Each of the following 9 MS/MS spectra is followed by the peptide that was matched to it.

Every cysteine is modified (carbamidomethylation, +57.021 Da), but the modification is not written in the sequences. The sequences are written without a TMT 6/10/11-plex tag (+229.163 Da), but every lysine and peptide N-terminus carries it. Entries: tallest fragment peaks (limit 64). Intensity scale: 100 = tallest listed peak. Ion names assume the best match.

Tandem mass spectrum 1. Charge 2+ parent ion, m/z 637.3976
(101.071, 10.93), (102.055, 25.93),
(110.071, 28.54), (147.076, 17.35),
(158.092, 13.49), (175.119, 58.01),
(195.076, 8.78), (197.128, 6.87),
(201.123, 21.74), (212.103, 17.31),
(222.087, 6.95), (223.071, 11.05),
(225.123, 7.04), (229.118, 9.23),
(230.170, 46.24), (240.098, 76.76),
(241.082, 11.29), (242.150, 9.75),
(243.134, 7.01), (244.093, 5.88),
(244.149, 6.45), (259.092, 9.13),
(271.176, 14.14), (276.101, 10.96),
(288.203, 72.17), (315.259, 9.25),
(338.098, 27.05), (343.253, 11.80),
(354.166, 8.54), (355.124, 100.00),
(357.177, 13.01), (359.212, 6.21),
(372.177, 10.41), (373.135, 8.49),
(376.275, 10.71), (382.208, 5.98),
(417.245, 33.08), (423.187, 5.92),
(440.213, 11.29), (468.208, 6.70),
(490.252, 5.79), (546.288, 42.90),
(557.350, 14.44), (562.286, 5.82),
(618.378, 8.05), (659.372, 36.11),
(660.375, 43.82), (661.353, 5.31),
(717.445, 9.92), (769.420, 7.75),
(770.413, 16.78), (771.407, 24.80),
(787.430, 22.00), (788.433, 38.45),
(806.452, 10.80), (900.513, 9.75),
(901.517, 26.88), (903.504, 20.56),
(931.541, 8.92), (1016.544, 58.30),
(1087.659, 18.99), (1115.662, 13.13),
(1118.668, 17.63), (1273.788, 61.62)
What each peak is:
- y1, 376.275
- y4, 618.378
- y5, 717.445
- y7, 931.541
- b1, 343.253
- b3, 557.350
- a1, 315.259
- precursor, 1273.788
- imm Q, 101.071
- intact tag, 230.170
First choice: IVDVGGQK (confidence 0.90)
Mods: only the fixed ones
Calculated monoisotopic mass: 1272.7807 Da
Error: -0.1 ppm
From protein: Guanine nucleotide-binding protein subunit alpha-15 (GNA15, P30679)
Protein's organism: Homo sapiens

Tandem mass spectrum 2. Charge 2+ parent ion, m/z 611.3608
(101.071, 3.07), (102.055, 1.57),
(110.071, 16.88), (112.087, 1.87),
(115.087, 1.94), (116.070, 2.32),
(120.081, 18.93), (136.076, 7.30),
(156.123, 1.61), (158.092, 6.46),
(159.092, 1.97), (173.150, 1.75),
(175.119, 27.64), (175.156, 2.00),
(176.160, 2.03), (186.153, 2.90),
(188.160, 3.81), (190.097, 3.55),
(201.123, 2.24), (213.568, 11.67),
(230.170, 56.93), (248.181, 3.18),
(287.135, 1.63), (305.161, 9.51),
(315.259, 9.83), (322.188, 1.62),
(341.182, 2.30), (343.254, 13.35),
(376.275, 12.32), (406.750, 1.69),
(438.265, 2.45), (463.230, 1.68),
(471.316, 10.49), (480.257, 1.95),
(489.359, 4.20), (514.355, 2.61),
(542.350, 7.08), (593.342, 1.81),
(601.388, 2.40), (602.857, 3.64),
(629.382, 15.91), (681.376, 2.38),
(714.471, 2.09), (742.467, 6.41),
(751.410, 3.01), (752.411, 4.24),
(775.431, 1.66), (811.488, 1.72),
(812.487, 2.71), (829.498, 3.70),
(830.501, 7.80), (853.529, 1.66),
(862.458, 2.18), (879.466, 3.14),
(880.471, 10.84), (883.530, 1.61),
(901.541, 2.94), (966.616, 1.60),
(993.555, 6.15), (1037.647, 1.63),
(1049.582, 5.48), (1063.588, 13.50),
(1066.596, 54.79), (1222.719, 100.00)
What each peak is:
- y1, 175.119
- y2, 322.188
- y4, 480.257
- y5, 593.342
- y7, 751.410
- y8, 879.466
- b1, 343.254
- b2, 471.316
- b3, 542.350
- b4, 629.382
- b5, 742.467
- b6, 829.498
- y1-17, 158.092
- y2-17, 305.161
- y4-17, 463.230
- b6-18, 811.488
- a1, 315.259
- a3, 514.355
- a4, 601.388
- a5, 714.471
- int QAS, 287.135
- imm Q, 101.071
- imm R-17, 112.087
- imm F, 120.081
- intact tag, 230.170
First choice: LQASISAFR (confidence 0.99)
Mods: only the fixed ones
Calculated monoisotopic mass: 1220.7080 Da
Error: -0.8 ppm
From protein: Inverted formin-2 (INF2, Q27J81)
Protein's organism: Homo sapiens

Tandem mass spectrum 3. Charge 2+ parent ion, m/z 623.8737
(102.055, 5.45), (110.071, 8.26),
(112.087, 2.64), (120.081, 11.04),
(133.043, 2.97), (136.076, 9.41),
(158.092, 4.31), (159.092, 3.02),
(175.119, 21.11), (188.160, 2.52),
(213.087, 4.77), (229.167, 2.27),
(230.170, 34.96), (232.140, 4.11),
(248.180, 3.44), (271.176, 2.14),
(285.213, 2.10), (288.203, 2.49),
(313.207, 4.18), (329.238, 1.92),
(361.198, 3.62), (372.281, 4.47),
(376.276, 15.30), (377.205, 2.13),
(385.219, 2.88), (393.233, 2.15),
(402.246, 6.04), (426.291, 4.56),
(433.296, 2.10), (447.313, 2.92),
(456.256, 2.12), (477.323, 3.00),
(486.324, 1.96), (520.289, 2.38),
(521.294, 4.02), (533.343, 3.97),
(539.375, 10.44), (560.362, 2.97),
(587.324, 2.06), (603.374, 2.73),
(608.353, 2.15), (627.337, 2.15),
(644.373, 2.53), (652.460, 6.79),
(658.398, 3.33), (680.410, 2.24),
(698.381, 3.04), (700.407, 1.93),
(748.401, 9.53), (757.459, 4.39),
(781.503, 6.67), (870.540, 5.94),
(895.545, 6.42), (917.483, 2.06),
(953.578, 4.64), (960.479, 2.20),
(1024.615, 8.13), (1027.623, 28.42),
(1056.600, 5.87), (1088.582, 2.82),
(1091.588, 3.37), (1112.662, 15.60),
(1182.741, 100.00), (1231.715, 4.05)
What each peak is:
- y1, 175.119
- y2, 288.203
- y3, 402.246
- y5, 644.373
- y6, 757.459
- y7, 870.540
- b1, 377.205
- b3, 603.374
- y1-17, 158.092
- y2-17, 271.176
- y3-17, 385.219
- b2-64, 426.291
- b3-64, 539.375
- b4-64, 652.460
- b5-64, 781.503
- b6-64, 895.545
- imm E, 102.055
- imm R-17, 112.087
- intact tag, 230.170
First choice: M(ox)LLIENLR (confidence 0.90)
Mods: oxidation on M1
Calculated monoisotopic mass: 1245.7318 Da
Error: +0.9 ppm
From protein: Integrin beta-4 (ITGB4, P16144)
Protein's organism: Homo sapiens

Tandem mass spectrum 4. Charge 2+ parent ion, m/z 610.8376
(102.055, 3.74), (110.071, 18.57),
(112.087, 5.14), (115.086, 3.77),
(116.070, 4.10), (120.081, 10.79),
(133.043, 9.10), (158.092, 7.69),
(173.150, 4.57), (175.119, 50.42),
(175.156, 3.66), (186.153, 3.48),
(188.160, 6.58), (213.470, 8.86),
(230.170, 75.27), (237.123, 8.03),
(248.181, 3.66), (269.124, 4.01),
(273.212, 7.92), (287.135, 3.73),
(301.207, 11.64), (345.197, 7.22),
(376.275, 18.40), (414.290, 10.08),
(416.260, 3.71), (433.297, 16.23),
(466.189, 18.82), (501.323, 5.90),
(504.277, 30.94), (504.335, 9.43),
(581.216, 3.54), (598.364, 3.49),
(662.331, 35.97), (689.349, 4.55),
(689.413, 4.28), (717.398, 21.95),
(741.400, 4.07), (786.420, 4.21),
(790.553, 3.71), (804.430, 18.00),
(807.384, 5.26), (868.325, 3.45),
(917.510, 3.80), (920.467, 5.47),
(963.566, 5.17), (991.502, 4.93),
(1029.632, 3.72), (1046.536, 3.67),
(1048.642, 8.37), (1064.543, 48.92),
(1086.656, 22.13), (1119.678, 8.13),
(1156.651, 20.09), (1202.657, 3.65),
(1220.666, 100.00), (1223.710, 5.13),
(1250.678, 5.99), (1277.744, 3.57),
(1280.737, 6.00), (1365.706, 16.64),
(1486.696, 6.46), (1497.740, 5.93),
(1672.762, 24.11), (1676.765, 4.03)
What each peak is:
- y1, 175.119
- y4, 504.277
- y7, 807.384
- y8, 920.467
- b1, 301.207
- b2, 414.290
- b3, 501.323
- b5, 717.398
- b6, 804.430
- b7, 917.510
- y1-17, 158.092
- y2-17, 287.135
- b6-18, 786.420
- a1, 273.212
- precursor, 1220.666
- imm E, 102.055
- imm R-17, 112.087
- intact tag, 230.170
First choice: ALSTDSIER (confidence 0.99)
Mods: only the fixed ones
Calculated monoisotopic mass: 1219.6611 Da
Error: -0.4 ppm
From protein: [Pyruvate dehydrogenase (acetyl-transferring)] kinase isozyme 1, mitochondrial (PDK1, Q15118)
Protein's organism: Homo sapiens

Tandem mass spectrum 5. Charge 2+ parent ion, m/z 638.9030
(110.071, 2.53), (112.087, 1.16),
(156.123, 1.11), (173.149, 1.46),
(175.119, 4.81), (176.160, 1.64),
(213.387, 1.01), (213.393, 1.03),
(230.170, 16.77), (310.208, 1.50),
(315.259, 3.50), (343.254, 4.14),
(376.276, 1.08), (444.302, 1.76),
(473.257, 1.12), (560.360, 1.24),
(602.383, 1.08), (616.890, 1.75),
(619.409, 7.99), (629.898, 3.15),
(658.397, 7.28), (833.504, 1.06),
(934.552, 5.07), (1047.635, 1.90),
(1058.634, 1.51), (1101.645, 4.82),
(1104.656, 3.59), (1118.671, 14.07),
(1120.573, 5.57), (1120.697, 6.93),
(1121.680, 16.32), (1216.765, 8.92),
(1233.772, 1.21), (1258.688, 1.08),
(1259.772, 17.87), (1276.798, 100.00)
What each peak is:
- y1, 175.119
- y3, 619.409
- y5, 833.504
- y6, 934.552
- b1, 343.254
- b2, 444.302
- b4, 658.397
- y3-17, 602.383
- a1, 315.259
- precursor-18^2, 629.898
- precursor, 1276.798
- imm R-17, 112.087
- intact tag, 230.170
First choice: LTVDKSR (confidence 0.95)
Mods: only the fixed ones
Calculated monoisotopic mass: 1275.7916 Da
Error: -0.1 ppm

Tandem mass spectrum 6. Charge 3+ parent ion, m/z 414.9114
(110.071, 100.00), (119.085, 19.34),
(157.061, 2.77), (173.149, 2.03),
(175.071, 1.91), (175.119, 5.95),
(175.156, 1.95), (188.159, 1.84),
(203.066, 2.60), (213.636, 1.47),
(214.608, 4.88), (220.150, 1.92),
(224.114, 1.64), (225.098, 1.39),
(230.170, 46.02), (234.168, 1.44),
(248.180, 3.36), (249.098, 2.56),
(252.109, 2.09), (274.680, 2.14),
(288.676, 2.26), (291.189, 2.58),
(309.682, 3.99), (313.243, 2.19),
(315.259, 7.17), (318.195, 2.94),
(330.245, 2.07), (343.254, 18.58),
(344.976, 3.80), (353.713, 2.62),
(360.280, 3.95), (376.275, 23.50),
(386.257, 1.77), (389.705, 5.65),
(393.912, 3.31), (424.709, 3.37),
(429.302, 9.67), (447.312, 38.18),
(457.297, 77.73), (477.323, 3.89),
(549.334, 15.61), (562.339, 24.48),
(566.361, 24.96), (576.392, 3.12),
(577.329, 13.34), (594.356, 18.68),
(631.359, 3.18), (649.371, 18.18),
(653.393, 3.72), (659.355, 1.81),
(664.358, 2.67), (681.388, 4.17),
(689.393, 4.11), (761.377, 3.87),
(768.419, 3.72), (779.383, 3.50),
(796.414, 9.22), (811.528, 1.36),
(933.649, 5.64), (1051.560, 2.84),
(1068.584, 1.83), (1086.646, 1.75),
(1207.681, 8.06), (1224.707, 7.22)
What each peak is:
- y1, 376.275
- y2, 447.312
- y3, 562.339
- y4, 649.371
- b1, 343.254
- b2, 457.297
- b3, 594.356
- b4, 681.388
- b5, 796.414
- y4-18, 631.359
- y5-18, 768.419
- b3-17, 577.329
- b3-18^2, 288.676
- b4-17, 664.358
- b5-17, 779.383
- b5-18^2, 389.705
- a1, 315.259
- a2, 429.302
- a3, 566.361
- a4, 653.393
- int SD-28, 175.071
- int SD, 203.066
- int NH-28, 224.114
- int HS, 225.098
- int NH, 252.109
- imm H, 110.071
- intact tag, 230.170
First choice: INHSDAK (confidence 0.99)
Mods: only the fixed ones
Calculated monoisotopic mass: 1241.7134 Da
Error: -0.8 ppm
From protein: Protein FAM3B (FAM3B, P58499)
Protein's organism: Homo sapiens

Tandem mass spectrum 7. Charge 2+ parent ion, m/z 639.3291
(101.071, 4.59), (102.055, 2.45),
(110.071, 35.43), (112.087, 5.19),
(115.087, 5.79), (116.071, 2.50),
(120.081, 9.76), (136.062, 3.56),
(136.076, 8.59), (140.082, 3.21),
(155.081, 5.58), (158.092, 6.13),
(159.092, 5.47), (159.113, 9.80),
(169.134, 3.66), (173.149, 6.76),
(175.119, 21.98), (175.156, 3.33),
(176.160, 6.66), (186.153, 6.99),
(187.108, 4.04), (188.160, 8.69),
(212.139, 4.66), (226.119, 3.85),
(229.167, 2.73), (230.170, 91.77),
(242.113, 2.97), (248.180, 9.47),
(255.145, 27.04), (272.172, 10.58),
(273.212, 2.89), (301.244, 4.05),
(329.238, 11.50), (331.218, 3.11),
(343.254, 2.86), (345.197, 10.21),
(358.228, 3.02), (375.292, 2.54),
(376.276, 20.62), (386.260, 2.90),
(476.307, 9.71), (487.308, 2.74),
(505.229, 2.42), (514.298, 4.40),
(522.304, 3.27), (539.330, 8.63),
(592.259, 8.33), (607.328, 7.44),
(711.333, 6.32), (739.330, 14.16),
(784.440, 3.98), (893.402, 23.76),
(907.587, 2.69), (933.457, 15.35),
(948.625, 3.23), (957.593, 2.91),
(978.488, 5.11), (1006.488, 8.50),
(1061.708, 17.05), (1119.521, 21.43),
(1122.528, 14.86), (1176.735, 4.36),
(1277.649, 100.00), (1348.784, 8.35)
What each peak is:
- y1, 175.119
- y2, 272.172
- y5, 539.330
- y8, 933.457
- b1, 345.197
- b2, 505.229
- b3, 592.259
- b4, 739.330
- b6, 893.402
- b7, 1006.488
- y1-17, 158.092
- y2-17, 255.145
- y5-17, 522.304
- a4, 711.333
- a7, 978.488
- precursor, 1277.649
- imm R-17, 112.087
- imm F, 120.081
- intact tag, 230.170
First choice: DCSFPGLPR (confidence 0.99)
Mods: only the fixed ones
Calculated monoisotopic mass: 1276.6437 Da
Error: -0.0 ppm
From protein: E3 ubiquitin ligase TRAF3IP2 (TRAF3IP2, O43734)
Protein's organism: Homo sapiens

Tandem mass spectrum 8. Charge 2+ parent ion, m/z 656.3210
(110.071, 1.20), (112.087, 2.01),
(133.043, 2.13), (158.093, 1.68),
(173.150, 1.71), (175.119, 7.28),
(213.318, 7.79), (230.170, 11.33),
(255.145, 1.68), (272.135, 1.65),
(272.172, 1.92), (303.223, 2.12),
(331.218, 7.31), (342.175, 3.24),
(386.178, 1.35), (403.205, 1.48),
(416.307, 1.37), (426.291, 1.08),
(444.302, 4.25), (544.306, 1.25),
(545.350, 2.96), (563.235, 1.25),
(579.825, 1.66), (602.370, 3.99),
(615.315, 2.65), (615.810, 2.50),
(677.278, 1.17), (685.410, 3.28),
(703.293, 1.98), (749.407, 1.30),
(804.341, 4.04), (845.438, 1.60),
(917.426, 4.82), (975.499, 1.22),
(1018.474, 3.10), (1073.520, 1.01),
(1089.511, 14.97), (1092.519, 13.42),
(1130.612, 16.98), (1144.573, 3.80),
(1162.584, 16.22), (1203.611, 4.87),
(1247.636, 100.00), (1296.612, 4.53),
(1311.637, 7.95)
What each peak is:
- y1, 175.119
- y3, 403.205
- y4, 563.235
- b1, 331.218
- b2, 444.302
- b3, 545.350
- b4, 602.370
- b5, 749.407
- y1-17, 158.093
- y2-17, 272.135
- y3-17, 386.178
- y6-64, 703.293
- y7-64, 804.341
- y8-64, 917.426
- b2-18, 426.291
- b5-64, 685.410
- b6-64, 845.438
- b8-64, 1073.520
- a1, 303.223
- a2, 416.307
- precursor, 1311.637
- imm R-17, 112.087
- imm C(cam), 133.043
- intact tag, 230.170
First choice: TITGM(ox)CNNR (confidence 0.90)
Mods: oxidation on M5
Calculated monoisotopic mass: 1310.6274 Da
Error: +0.0 ppm
From protein: Myeloperoxidase (MPO, P05164)
Protein's organism: Homo sapiens

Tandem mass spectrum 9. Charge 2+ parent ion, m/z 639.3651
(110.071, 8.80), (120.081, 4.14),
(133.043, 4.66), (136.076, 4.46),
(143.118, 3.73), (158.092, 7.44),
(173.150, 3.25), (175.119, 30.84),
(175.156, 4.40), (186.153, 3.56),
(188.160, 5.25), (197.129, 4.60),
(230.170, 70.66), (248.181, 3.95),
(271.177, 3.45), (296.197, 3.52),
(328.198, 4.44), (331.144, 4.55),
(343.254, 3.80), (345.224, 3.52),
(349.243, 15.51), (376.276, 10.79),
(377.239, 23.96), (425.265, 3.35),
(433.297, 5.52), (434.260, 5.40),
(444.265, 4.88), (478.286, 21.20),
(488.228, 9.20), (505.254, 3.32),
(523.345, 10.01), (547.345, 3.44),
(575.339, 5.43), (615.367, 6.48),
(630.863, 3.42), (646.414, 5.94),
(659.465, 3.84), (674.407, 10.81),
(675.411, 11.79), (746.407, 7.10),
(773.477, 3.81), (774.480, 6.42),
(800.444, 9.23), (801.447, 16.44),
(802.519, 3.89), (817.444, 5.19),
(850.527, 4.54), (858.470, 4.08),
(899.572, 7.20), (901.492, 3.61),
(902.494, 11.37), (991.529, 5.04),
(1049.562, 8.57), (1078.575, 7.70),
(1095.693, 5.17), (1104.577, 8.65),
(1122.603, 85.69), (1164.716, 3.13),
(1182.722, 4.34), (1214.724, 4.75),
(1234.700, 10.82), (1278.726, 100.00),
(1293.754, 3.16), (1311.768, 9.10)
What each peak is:
- y1, 175.119
- y3, 345.224
- y4, 505.254
- y7, 800.444
- y8, 901.492
- b1, 377.239
- b2, 478.286
- b3, 575.339
- b4, 674.407
- b5, 773.477
- y1-17, 158.092
- y2-17, 271.177
- y3-17, 328.198
- y4-17, 488.228
- a1, 349.243
- a3, 547.345
- a4, 646.414
- int PVV, 296.197
- int CGL, 331.144
- imm F, 120.081
- imm C(cam), 133.043
- intact tag, 230.170
First choice: FTPVVCGLR (confidence 0.99)
Mods: only the fixed ones
Calculated monoisotopic mass: 1276.7165 Da
Error: -0.6 ppm
From protein: Isoform 2 of Latent-transforming growth factor beta-binding protein 4 (LTBP4, Q8N2S1-2)
Protein's organism: Homo sapiens

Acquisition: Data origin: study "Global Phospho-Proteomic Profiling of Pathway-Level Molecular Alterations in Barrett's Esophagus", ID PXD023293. Derived from Homo sapiens. The proteins had been digested by trypsin. The measurements were made on Q Exactive HF-X. Multiply charged fragments may be listed at their singly charged m/z, since the data were charge-deconvoluted.